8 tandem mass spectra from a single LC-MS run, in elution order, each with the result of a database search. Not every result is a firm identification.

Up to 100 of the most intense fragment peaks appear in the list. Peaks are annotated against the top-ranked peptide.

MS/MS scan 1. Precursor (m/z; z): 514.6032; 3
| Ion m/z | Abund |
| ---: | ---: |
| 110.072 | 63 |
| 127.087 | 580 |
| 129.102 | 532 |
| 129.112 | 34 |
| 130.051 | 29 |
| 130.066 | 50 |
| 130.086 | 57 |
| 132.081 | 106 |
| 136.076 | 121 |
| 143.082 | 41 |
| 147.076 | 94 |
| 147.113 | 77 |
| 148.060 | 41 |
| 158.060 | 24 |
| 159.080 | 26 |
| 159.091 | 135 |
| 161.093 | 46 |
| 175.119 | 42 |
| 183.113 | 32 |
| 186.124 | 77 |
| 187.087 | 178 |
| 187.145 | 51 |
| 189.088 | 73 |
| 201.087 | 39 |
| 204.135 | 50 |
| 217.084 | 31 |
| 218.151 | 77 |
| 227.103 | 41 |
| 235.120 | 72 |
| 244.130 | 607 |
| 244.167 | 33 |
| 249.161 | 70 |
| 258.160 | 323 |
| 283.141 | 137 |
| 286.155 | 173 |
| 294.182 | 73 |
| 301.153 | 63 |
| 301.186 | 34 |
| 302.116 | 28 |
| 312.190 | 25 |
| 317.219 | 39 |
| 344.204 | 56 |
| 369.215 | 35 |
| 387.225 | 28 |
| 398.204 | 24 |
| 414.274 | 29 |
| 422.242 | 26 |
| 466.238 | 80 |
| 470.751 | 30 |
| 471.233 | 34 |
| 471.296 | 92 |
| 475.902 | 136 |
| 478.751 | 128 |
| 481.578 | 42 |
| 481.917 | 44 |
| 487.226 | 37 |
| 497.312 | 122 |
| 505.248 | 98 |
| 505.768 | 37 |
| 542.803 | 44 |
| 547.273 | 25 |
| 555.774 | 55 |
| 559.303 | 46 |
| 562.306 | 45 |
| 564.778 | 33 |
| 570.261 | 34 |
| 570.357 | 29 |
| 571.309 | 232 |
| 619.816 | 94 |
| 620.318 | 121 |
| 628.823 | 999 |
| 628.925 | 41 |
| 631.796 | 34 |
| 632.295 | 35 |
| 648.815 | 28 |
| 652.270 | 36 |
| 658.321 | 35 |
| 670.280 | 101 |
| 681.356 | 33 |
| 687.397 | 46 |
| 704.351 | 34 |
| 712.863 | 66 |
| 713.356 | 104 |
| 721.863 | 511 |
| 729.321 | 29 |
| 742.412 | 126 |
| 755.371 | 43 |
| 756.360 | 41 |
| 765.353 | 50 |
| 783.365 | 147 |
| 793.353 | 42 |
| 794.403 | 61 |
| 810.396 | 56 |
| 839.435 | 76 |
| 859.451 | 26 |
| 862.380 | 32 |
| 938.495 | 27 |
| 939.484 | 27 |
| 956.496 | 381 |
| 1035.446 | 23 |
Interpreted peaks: 110.072 imm H, 129.102 y1-H2O, 130.086 y1-NH3, 147.113 y1, 159.091 imm W, 186.124 internal-GK, 244.130 internal-DK, 258.160 a2, 286.155 b2, 294.182 y2, 301.153 internal-N[Deamidated]GK, 302.116 internal-WN[Deamidated], 344.204 y5^2, 398.204 internal-N[Deamidated]GKP, 422.242 y3, 478.751 y8^2, 481.578 y12^3, 481.917 y12^3+i, 542.803 y9^2, 559.303 y4, 562.306 y10-H2O^2, 571.309 y10^2, 619.816 y11-H2O^2, 620.318 y11-NH3^2, 628.823 y11^2, 687.397 y5, 712.863 y12-H2O^2, 713.356 y12-NH3^2, 721.863 y12^2, 859.451 y7, 938.495 y8-H2O, 939.484 y8-NH3, 956.496 y8
Peptide: VWN[Deamidated]GKPGDKHQFK (fairly high)
Precursor mass error: +5.9 ppm; Backbone bonds with an ion: 11 of 12; Protein match: Basement membrane-specific heparan sulfate proteoglycan core protein (WBGene00099475, A0A8R1YA67); Position in protein: 2621-2633; Neutral mass: 1540.788 Da

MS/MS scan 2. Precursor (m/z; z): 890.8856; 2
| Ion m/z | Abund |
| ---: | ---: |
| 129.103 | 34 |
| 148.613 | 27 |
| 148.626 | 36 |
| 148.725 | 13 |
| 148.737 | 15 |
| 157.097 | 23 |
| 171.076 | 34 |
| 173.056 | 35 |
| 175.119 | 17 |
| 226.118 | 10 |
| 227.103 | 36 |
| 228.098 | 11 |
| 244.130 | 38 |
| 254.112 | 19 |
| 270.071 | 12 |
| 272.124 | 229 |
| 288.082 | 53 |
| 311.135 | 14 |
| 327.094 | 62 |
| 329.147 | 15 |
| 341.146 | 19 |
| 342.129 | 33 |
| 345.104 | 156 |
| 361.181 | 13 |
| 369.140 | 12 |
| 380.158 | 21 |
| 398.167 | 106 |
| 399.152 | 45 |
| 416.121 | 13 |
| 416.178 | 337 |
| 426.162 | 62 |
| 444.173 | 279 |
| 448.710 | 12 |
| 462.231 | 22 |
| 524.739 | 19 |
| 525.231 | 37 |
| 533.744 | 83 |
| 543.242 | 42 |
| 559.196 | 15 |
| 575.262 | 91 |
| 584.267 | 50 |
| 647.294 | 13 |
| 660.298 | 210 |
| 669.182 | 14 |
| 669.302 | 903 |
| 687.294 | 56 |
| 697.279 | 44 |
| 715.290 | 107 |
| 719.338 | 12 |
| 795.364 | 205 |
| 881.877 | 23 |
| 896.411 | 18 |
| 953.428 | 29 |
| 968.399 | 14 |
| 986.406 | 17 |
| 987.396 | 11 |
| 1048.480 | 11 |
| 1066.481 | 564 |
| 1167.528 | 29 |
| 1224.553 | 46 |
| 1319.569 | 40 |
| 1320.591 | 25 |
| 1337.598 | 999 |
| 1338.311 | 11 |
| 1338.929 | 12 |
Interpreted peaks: 129.103 internal-GV-CO, 157.097 internal-GV, 171.076 internal-P[Oxidation]G, 173.056 b2, 175.119 y1, 270.071 b3-H2O, 272.124 internal-DGV, 288.082 b3, 327.094 b4-H2O, 329.147 internal-GTP[Oxidation]G, 345.104 b4, 361.181 y3, 416.178 a5, 426.162 b5-H2O, 444.173 b5, 462.231 y4, 524.739 y10-H2O^2, 525.231 y10-NH3^2, 533.744 y10^2, 543.242 internal-P[Oxidation]GTP[Oxidation]GT, 575.262 y11-H2O^2, 584.267 y11^2, 660.298 y13-H2O^2, 669.302 y13^2, 687.294 a8, 697.279 b8-H2O, 715.290 b8, 795.364 y7, 881.877 parent-H2O^2, 896.411 y8, 953.428 y9, 968.399 b11-H2O, 986.406 b11, 1066.481 y10, 1167.528 y11, 1224.553 y12, 1337.598 y13
Peptide: GDDGVP[Oxidation]GTP[Oxidation]GTP[Oxidation]GYTGER (medium)
Neutral mass: 1779.757 Da

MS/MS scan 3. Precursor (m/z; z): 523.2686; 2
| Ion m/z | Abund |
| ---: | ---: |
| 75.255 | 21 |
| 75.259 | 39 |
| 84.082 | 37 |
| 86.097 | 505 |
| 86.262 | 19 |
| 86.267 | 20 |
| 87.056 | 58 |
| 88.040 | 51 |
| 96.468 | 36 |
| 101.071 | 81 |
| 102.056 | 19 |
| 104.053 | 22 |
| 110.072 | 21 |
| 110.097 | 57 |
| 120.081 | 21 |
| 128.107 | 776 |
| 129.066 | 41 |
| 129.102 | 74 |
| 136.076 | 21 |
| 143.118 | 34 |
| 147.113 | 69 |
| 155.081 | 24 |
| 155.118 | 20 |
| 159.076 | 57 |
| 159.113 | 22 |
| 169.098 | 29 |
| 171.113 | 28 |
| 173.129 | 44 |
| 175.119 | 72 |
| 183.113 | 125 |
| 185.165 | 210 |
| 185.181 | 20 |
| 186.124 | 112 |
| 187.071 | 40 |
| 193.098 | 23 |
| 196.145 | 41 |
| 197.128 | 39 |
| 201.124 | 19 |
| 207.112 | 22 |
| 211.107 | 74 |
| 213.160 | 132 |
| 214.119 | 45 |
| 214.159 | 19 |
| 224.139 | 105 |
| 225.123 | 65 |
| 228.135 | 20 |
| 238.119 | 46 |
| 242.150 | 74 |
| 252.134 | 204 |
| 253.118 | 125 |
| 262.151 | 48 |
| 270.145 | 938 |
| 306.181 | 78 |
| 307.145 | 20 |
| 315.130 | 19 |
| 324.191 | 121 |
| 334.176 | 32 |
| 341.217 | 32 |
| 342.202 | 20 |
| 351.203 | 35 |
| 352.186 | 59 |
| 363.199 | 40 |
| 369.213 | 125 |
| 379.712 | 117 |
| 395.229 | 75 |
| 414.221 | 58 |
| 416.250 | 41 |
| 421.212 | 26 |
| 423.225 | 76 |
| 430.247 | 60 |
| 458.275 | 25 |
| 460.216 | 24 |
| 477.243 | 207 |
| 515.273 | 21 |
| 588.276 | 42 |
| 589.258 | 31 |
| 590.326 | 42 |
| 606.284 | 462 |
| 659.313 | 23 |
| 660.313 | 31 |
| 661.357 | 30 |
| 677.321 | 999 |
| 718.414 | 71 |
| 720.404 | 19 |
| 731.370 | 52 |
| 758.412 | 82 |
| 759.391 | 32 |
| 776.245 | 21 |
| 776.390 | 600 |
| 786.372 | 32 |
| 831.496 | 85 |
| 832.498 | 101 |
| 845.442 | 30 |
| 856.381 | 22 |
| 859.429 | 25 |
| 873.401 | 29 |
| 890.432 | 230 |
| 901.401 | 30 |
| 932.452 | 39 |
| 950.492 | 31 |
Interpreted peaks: 86.097 imm L/I, 87.056 imm N, 102.056 imm E, 128.107 a1, 143.118 internal-VA-CO, 171.113 internal-VA, 175.119 y1, 186.124 internal-NV-CO, 214.119 internal-NV, 242.150 a2, 252.134 b2-H2O, 253.118 b2-NH3, 262.151 y2, 270.145 b2, 315.130 internal-AEN, 341.217 a3, 351.203 b3-H2O, 352.186 b3-NH3, 363.199 y3, 369.213 b3, 423.225 b4-NH3, 460.216 y4-NH3, 477.243 y4, 588.276 y5-H2O, 589.258 y5-NH3, 606.284 y5, 659.313 y6-H2O, 677.321 y6, 776.390 y7, 873.401 y8-NH3, 890.432 y8
Peptide: [Acetyl]-LNVAENTSR (low)
Neutral mass: 1044.523 Da

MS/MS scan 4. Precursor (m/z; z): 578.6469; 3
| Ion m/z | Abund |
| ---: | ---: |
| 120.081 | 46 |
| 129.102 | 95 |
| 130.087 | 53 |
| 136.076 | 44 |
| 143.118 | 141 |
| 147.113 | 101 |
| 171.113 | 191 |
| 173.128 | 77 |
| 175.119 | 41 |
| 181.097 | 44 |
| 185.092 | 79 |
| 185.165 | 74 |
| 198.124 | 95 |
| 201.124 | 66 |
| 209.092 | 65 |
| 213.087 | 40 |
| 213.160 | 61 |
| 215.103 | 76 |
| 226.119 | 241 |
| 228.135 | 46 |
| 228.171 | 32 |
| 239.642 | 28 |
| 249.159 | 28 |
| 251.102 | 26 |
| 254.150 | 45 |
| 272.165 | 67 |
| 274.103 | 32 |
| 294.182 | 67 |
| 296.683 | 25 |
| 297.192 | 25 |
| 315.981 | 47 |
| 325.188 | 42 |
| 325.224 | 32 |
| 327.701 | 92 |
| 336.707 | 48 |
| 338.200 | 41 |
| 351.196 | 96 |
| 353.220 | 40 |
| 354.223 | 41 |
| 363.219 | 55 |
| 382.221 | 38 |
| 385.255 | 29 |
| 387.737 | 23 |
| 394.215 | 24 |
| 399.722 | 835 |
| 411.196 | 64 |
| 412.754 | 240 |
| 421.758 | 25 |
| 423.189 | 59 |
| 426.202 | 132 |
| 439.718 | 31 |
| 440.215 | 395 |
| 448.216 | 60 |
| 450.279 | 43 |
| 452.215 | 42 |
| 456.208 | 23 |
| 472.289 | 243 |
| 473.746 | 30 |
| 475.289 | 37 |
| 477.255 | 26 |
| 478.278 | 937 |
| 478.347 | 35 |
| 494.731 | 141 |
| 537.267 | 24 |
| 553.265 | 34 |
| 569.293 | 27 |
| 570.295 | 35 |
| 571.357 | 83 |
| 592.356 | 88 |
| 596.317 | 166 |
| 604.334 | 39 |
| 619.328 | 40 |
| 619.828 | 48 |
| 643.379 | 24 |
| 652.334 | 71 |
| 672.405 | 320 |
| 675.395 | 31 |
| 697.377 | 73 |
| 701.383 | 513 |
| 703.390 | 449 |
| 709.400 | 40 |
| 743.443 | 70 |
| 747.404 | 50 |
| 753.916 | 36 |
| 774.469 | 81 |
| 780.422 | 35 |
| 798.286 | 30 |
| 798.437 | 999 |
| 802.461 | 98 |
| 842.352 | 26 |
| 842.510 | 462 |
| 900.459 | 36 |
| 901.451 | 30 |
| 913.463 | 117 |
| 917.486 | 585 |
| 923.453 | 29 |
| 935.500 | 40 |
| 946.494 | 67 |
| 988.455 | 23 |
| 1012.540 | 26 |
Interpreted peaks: 129.102 y1-H2O, 130.087 y1-NH3, 147.113 y1, 173.128 internal-TV-CO, 185.092 internal-DP-CO, 198.124 internal-PQ-CO, 201.124 internal-TV, 209.092 b2-H2O, 213.087 internal-DP, 215.103 internal-VD, 226.119 internal-PQ, 228.135 internal-QV, 228.171 y2-H2O, 239.642 b4-H2O^2, 325.188 internal-PQV, 351.196 y6^2, 382.221 internal-RPQ, 399.722 y7^2, 440.215 internal-PQVD, 452.215 internal-PPEQ, 456.208 internal-PEQT, 475.289 y4, 478.278 b4-H2O, 537.267 internal-PQVDP, 553.265 internal-PPEQT, 592.356 internal-PLRPQ, 604.334 y5, 619.328 y11^2, 619.828 y11^2+i, 652.334 internal-PPEQTV, 697.377 y12^2, 701.383 y6, 703.390 b6-H2O, 753.916 y13^2, 780.422 y7-H2O, 798.437 y7, 802.461 b7-H2O, 913.463 y8, 917.486 b8-H2O, 935.500 b8, 1012.540 y9
Peptide: EPLRPQVDPPEQTVK via the M+1 peak (high)
Backbone bonds with an ion: 10 of 14; Protein match: Basement membrane-specific heparan sulfate proteoglycan core protein (WBGene00099475, A0A8R1YA67); Position in protein: 2253-2267; Neutral mass: 1732.919 Da (M+1 peak)

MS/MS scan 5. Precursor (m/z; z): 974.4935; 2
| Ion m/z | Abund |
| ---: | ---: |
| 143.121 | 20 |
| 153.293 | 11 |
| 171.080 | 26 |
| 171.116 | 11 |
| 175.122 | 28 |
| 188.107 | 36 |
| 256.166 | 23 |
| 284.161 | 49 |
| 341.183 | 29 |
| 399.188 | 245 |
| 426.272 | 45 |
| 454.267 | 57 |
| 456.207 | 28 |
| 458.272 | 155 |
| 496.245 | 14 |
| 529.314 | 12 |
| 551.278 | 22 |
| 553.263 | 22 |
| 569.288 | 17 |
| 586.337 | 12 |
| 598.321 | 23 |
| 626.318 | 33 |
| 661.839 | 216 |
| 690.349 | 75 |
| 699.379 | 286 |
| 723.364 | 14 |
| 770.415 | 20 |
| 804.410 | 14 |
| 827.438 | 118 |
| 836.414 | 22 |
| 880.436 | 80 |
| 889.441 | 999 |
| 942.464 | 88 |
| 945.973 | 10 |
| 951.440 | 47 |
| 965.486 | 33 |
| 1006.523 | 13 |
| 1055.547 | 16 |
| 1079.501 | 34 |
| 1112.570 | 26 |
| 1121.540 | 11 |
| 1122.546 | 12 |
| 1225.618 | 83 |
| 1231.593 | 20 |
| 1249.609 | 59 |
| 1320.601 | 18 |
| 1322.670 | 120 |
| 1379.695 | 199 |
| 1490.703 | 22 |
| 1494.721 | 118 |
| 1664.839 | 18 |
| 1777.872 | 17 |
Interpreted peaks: 171.116 b2, 256.166 a3, 284.161 b3, 341.183 b4, 399.188 internal-P[Oxidation]GLD, 426.272 a5, 454.267 b5, 456.207 internal-P[Oxidation]GLDG, 458.272 y4, 529.314 y5, 551.278 b6-H2O, 553.263 internal-P[Oxidation]GLDGP, 569.288 b6, 586.337 y6, 598.321 a7, 626.318 b7, 661.839 y14^2, 690.349 y15^2, 699.379 y7, 723.364 b8, 770.415 y8, 804.410 y17^2, 827.438 y9, 836.414 b9, 880.436 y19-H2O^2, 889.441 y19^2, 942.464 y10, 945.973 y20^2, 965.486 parent-H2O^2, 1006.523 b11, 1055.547 y11, 1112.570 y12, 1121.540 b12, 1122.546 b12+i, 1225.618 y13, 1231.593 b14-H2O, 1249.609 b14, 1322.670 y14, 1379.695 y15, 1490.703 b17, 1494.721 y16, 1664.839 y18, 1777.872 y19
Peptide: GLP[Oxidation]GLDGPP[Oxidation]GLDGAP[Oxidation]GAP[Oxidation]GLR (medium)
Neutral mass: 1946.972 Da

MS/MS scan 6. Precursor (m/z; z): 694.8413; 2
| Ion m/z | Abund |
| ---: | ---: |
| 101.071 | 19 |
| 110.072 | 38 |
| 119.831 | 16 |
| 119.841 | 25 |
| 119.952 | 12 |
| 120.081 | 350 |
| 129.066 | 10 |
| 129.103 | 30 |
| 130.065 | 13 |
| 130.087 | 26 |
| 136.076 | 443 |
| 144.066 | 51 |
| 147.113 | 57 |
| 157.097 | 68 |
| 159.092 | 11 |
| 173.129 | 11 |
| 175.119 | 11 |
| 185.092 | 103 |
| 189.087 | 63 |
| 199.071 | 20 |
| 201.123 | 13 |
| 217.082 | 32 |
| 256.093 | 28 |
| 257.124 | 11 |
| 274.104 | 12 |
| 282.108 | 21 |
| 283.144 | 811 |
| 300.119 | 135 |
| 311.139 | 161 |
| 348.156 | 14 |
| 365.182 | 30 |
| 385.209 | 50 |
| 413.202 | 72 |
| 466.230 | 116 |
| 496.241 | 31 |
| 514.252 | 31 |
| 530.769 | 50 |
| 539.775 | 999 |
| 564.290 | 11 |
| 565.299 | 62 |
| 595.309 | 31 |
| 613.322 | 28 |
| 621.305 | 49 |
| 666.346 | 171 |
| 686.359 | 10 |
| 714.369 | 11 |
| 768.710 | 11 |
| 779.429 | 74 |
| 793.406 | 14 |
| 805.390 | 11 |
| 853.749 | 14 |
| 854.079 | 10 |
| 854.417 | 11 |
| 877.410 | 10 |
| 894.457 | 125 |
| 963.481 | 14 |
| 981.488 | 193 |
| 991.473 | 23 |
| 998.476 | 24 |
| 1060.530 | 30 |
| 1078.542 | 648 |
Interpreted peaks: 120.081 imm F, 129.103 y1-H2O, 130.087 y1-NH3, 136.076 imm Y, 147.113 y1, 157.097 internal-PS-CO, 159.092 imm W, 173.129 internal-TV-CO, 185.092 internal-PS, 201.123 internal-TV, 282.108 internal-PSD-H2O, 283.144 a2, 300.119 internal-PSD, 311.139 b2, 348.156 y2-NH3, 365.182 y2, 413.202 internal-PSDI, 466.230 y3, 514.252 internal-PSDIT, 530.769 y9-H2O^2, 539.775 y9^2, 565.299 y4, 613.322 internal-PSDITV, 621.305 y10^2, 666.346 y5, 779.429 y6, 894.457 y7, 963.481 y8-H2O, 981.488 y8, 1060.530 y9-H2O, 1078.542 y9
Peptide: FYPSDITVTW[Dioxidation]K (fairly high)
Precursor mass error: +1.5 ppm; Backbone bonds with an ion: 10 of 10; Neutral mass: 1387.668 Da

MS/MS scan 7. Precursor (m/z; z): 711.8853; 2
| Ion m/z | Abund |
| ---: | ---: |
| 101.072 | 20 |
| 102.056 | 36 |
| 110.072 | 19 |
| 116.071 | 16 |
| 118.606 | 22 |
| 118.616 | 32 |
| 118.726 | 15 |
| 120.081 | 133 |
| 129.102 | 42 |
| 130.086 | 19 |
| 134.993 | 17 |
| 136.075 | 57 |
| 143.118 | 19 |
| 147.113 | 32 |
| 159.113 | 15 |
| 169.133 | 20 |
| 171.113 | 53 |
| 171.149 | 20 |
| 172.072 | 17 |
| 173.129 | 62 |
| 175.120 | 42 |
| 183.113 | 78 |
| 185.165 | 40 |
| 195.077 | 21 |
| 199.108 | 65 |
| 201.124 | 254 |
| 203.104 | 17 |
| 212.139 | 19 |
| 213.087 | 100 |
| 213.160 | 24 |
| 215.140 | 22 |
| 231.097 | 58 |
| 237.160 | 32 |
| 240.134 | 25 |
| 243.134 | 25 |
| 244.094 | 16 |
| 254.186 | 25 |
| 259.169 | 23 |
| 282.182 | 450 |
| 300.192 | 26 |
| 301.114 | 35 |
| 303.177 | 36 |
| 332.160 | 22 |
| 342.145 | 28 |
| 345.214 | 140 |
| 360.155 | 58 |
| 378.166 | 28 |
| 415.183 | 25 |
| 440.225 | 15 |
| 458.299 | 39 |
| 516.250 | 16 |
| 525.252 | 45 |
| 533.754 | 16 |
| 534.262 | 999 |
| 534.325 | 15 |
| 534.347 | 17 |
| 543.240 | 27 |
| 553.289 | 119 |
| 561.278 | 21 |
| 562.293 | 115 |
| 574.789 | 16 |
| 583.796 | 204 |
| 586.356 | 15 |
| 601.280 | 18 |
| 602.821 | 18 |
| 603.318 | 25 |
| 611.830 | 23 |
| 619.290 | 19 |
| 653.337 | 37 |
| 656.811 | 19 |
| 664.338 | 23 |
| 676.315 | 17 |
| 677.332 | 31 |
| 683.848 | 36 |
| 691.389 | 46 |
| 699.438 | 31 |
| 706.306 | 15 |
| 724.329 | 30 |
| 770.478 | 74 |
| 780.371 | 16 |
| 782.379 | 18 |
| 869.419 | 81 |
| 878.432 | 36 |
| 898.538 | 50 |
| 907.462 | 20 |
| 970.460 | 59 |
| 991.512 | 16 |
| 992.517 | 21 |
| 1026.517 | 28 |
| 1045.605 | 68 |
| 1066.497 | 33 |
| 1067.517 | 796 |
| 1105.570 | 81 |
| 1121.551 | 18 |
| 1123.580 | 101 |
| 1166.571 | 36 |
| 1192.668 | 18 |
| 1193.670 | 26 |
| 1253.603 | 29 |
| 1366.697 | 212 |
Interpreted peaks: 101.072 imm Q, 116.071 a1, 120.081 imm F, 129.102 y1-H2O, 130.086 y1-NH3, 147.113 y1, 203.104 a2, 213.087 b2-H2O, 231.097 b2, 345.214 y3, 360.155 b3-H2O, 378.166 b3, 458.299 y4, 586.356 y5, 699.438 y6, 724.329 b6, 770.478 y7, 898.538 y8, 1045.605 y9, 1192.668 y10
Peptide: [Acetyl]-TSFFQALQIPTK (low)
Neutral mass: 1421.756 Da

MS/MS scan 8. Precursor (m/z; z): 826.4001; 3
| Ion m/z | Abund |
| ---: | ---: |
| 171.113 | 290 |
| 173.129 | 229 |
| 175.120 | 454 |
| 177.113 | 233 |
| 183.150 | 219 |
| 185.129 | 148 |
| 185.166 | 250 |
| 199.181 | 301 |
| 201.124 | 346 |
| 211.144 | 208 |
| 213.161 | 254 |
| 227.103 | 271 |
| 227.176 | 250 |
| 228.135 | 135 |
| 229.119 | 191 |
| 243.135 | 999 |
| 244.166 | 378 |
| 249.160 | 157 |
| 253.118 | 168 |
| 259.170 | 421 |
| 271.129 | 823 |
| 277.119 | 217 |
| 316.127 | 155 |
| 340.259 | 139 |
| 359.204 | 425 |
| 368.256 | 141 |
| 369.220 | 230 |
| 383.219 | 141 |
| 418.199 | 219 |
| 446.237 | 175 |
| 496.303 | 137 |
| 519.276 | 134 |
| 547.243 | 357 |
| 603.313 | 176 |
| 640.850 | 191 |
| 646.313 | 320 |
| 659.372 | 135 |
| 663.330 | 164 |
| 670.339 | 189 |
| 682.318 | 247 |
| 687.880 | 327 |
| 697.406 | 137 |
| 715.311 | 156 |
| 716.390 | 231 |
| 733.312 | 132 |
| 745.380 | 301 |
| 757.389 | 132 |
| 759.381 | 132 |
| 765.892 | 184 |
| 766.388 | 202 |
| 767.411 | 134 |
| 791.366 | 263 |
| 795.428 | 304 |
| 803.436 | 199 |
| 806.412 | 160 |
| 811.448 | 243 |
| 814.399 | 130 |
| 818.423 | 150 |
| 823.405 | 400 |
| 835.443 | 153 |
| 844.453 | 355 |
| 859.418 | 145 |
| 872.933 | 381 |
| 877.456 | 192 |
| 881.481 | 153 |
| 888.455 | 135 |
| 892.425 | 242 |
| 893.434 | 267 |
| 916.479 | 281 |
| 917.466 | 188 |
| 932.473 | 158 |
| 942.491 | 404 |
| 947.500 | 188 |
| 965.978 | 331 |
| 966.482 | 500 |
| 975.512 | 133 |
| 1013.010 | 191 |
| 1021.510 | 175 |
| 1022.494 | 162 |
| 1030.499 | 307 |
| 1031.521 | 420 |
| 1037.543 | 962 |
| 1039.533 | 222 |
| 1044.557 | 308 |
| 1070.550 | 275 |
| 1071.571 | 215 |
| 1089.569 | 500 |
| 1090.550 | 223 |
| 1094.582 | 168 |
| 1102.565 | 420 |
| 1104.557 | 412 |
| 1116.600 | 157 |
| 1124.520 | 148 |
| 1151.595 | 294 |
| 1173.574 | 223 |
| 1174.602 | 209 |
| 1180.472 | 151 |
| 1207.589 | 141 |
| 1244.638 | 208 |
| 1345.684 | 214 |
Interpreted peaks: 175.120 y1, 243.135 a2, 253.118 b2-H2O, 271.129 b2, 383.219 y3, 418.199 b3, 496.303 y4, 547.243 b4, 659.372 y5, 715.311 b5-H2O, 716.390 y6, 733.312 b5, 765.892 y15^2, 766.388 y15^2+i, 814.399 y16-H2O^2, 823.405 y16^2, 872.933 y17^2, 965.978 y18^2, 966.482 y18^2+i, 1030.499 y19^2, 1031.521 y9, 1102.565 y10, 1244.638 y12, 1345.684 y13
Peptide: [Acetyl]-DLFEWVDGQTAAADTVGYLAHR (medium)
Neutral mass: 2476.178 Da

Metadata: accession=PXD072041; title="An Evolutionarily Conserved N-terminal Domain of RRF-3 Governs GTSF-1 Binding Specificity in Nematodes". Species listed for the study: Caenorhabditis briggsae and Pristionchus pacificus. The study tests whether the nematode GTSF-1 binds the RNA-dependent RNA polymerase RRF-3, rather than PIWI, across nematode species, and maps the binding domain. Immunoprecipitation with mass spectrometry of GTSF-1 from gravid adult lysates of C. briggsae and P. pacificus was compared with rabbit IgG control pull-downs or gtsf-1 deletion animals, with 4 biological replicates. The sample: material: whole animals (gravid adults); genotype: wild type; treatment: IgG control (rabbit IgG); time: adult; extract: immunoprecipitation. Proteins were subjected to digestion with trypsin. Note that the data were acquired on Q Exactive Plus with HCD fragmentation.